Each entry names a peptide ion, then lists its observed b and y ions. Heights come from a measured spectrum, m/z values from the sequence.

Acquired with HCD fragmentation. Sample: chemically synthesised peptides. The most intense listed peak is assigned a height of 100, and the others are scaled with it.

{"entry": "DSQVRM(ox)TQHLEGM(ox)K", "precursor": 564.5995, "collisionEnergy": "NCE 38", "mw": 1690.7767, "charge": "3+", "mz": [147.11, 203.07, 331.12, 351.17, 365.68, 480.21, 550.25, 593.30, 606.79, 671.31, 699.83, 730.36, 834.38, 962.44], "intensity": [100, 61, 52, 76, 46, 66, 97, 81, 31, 62, 79, 30, 29, 86], "assignment": ["y_1", "b_2", "b_3", "y_3", "y_6^2", "y_4", "b_9^2", "y_5", "b_10^2", "b_11^2", "b_12^2", "y_6", "b_7", "b_8"]}

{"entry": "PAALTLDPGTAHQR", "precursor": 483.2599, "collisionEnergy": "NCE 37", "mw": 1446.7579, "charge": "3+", "mz": [169.10, 175.12, 220.62, 240.13, 303.18, 306.66, 335.17, 353.22, 383.70, 440.24, 441.21, 454.27, 511.27, 612.32, 669.34, 682.38, 766.40, 881.42, 994.51, 1095.55], "intensity": [44, 17, 6, 56, 14, 3, 7, 11, 47, 21, 5, 10, 19, 18, 38, 8, 100, 11, 4, 3], "assignment": ["b_2", "y_1", "y_3^2", "b_3", "y_2", "y_5^2", "y_6^2", "b_4", "y_7^2", "y_3", "y_8^2", "b_5", "y_4", "y_5", "y_6", "b_7", "y_7", "y_8", "y_9", "y_10"]}

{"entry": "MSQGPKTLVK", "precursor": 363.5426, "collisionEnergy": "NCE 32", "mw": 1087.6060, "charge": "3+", "mz": [147.11, 219.08, 230.66, 246.18, 343.23, 359.27, 371.74, 404.16, 435.77, 460.31, 479.29, 588.41, 629.31, 685.46, 730.36, 742.48, 843.44], "intensity": [100, 3, 1, 31, 7, 10, 22, 1, 3, 21, 42, 6, 1, 14, 3, 48, 1], "assignment": ["y_1", "b_2", "y_4^2", "y_2", "y_6^2", "y_3", "y_7^2", "b_4", "y_8^2", "y_4", "y_9^2", "y_5", "b_6", "y_6", "b_7", "y_7", "b_8"]}

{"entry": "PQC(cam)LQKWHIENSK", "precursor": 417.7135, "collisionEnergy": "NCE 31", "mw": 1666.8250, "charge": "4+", "mz": [147.11, 226.12, 234.14, 295.66, 348.19, 364.19, 386.15, 440.89, 457.23, 471.24, 477.23, 481.58, 499.23, 521.28, 539.77, 585.31, 590.31, 641.85, 727.37, 913.45], "intensity": [90, 66, 40, 15, 46, 37, 82, 17, 52, 14, 100, 34, 30, 59, 82, 20, 73, 23, 46, 17], "assignment": ["y_1", "b_2", "y_2", "y_5^2", "y_3", "y_6^2", "b_3", "b_10^3", "y_7^2", "b_7^2", "y_4", "y_11^3", "b_4", "y_8^2", "b_8^2", "y_9^2", "y_5", "y_10^2", "y_6", "y_7"]}

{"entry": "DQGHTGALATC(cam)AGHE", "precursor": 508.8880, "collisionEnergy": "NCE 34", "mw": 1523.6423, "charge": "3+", "mz": [148.06, 244.09, 285.12, 287.11, 337.63, 342.14, 390.69, 413.18, 438.17, 539.22, 573.21, 596.24, 667.28, 674.26, 745.29, 780.36, 851.40], "intensity": [62, 11, 47, 14, 13, 39, 6, 50, 10, 13, 58, 13, 100, 48, 27, 45, 18], "assignment": ["y_1", "b_2", "y_2", "y_5^2", "y_6^2", "y_3", "b_8^2", "y_4", "b_4", "b_5", "y_5", "b_6", "b_7", "y_6", "y_7", "b_8", "b_9"]}

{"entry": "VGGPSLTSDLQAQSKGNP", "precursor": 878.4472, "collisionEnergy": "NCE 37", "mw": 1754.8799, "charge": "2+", "mz": [116.07, 157.10, 214.12, 230.11, 287.14, 311.17, 398.20, 415.23, 502.26, 511.29, 630.32, 701.36, 814.39, 829.42, 1057.53, 1144.56, 1245.61], "intensity": [86, 77, 42, 29, 30, 16, 37, 100, 91, 29, 28, 44, 28, 16, 10, 14, 24], "assignment": ["y_1", "b_2", "b_3", "y_2", "y_3", "b_4", "b_5", "y_4", "y_5", "b_6", "y_6", "y_7", "b_9", "y_8", "y_10", "y_11", "y_12"]}

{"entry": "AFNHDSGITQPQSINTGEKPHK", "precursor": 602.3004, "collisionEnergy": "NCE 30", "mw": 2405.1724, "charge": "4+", "mz": [147.11, 191.12, 284.17, 381.22, 445.91, 455.74, 470.21, 472.22, 509.32, 555.80, 585.24, 619.83, 668.35, 672.27, 695.38, 729.30, 796.43, 842.38, 910.47, 911.48, 943.43, 1023.56, 1071.49, 1110.59], "intensity": [13, 5, 4, 22, 24, 4, 4, 9, 8, 12, 9, 7, 100, 5, 11, 44, 8, 37, 24, 6, 5, 6, 5, 21], "assignment": ["y_1", "y_3^2", "y_2", "y_3", "y_12^3", "y_8^2", "b_4", "b_9^2", "y_4", "y_10^2", "b_5", "y_11^2", "y_12^2", "b_6", "y_6", "b_7", "y_7", "b_8", "y_8", "y_17^2", "b_9", "y_9", "b_10", "y_10"]}

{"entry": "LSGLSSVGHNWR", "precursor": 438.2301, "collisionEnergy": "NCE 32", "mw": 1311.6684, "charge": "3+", "mz": [175.12, 201.12, 258.14, 306.65, 335.16, 361.20, 384.70, 428.21, 471.73, 475.24, 528.27, 556.78, 600.30, 612.30, 669.32, 768.39, 855.42, 942.45], "intensity": [18, 19, 18, 9, 16, 13, 11, 17, 45, 22, 9, 14, 24, 23, 100, 29, 38, 61], "assignment": ["y_1", "b_2", "b_3", "y_4^2", "y_5^2", "y_2", "y_6^2", "y_7^2", "y_8^2", "y_3", "y_9^2", "y_10^2", "y_11^2", "y_4", "y_5", "y_6", "y_7", "y_8"]}

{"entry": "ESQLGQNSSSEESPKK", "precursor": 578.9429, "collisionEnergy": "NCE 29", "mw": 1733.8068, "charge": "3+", "mz": [147.11, 217.08, 345.14, 372.26, 402.71, 446.22, 458.22, 459.29, 489.74, 546.76, 588.34, 610.79, 639.30, 695.84, 717.38, 759.87, 803.39, 804.41, 891.44, 978.47, 1092.52], "intensity": [2, 2, 4, 3, 2, 3, 2, 5, 6, 13, 4, 8, 100, 40, 4, 9, 4, 9, 8, 4, 6], "assignment": ["y_1", "b_2", "b_3", "y_3", "y_7^2", "y_8^2", "b_4", "y_4", "y_9^2", "y_10^2", "y_5", "y_11^2", "y_12^2", "y_13^2", "y_6", "y_14^2", "y_15^2", "y_7", "y_8", "y_9", "y_10"]}

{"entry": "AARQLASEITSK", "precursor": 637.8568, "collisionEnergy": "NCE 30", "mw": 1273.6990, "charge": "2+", "mz": [143.08, 147.11, 234.14, 299.18, 335.19, 414.22, 448.28, 470.76, 521.29, 540.33, 611.36, 664.35, 698.39, 735.39, 827.44, 848.47, 940.52, 1041.57, 1128.60], "intensity": [3, 48, 68, 12, 50, 16, 17, 6, 16, 5, 12, 6, 11, 14, 100, 4, 51, 34, 18], "assignment": ["b_2", "y_1", "y_2", "b_3", "y_3", "b_8^2", "y_4", "b_9^2", "b_10^2", "b_5", "b_6", "y_6", "b_7", "y_7", "b_8", "y_8", "b_9", "b_10", "b_11"]}

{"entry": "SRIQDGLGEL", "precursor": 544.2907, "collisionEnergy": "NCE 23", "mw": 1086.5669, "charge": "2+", "mz": [132.10, 244.14, 261.14, 318.17, 329.17, 357.22, 385.71, 414.22, 431.25, 478.74, 485.28, 488.27, 600.31, 603.30, 657.33, 731.36, 770.42, 827.44, 844.44, 956.48], "intensity": [40, 6, 8, 19, 1, 3, 9, 16, 2, 41, 18, 3, 13, 5, 14, 2, 100, 55, 3, 86], "assignment": ["y_1", "b_2", "y_2", "y_3", "b_6^2", "b_3", "b_7^2", "b_8^2", "y_4", "b_9^2", "b_4", "y_5", "b_5", "y_6", "b_6", "y_7", "b_7", "b_8", "y_8", "b_9"]}

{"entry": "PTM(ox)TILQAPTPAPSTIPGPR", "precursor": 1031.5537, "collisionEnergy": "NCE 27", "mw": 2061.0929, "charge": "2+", "mz": [175.12, 199.11, 329.19, 346.14, 426.25, 447.19, 539.33, 560.27, 673.36, 801.42, 808.46, 824.46, 872.45, 895.50, 992.55, 1070.56, 1093.60, 1190.65, 1238.64, 1261.69, 1389.75, 1502.83, 1615.92, 1636.86, 1716.96], "intensity": [1, 1, 1, 10, 21, 17, 2, 20, 15, 13, 7, 10, 25, 1, 16, 3, 3, 100, 2, 34, 20, 22, 2, 1, 1], "assignment": ["y_1", "b_2", "y_3", "b_3", "y_4", "b_4", "y_5", "b_5", "b_6", "b_7", "y_16^2", "y_8", "b_8", "y_9", "y_10", "b_10", "y_11", "y_12", "b_12", "y_13", "y_14", "y_15", "y_16", "b_16", "y_17"]}

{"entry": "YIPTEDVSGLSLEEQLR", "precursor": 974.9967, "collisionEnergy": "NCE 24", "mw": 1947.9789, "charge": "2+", "mz": [175.12, 277.15, 288.20, 416.26, 545.30, 604.30, 674.35, 787.43, 818.39, 836.92, 874.46, 893.47, 905.43, 987.55, 1044.57, 1075.53, 1131.60, 1230.67, 1345.70, 1474.74, 1575.79, 1672.84], "intensity": [1, 3, 1, 1, 2, 1, 2, 2, 1, 100, 8, 2, 1, 1, 6, 1, 11, 2, 4, 2, 1, 7], "assignment": ["y_1", "b_2", "y_2", "y_3", "y_4", "b_5", "y_5", "y_6", "b_7", "y_15^2", "y_7", "y_16^2", "b_8", "y_8", "y_9", "b_10", "y_10", "y_11", "y_12", "y_13", "y_14", "y_15"]}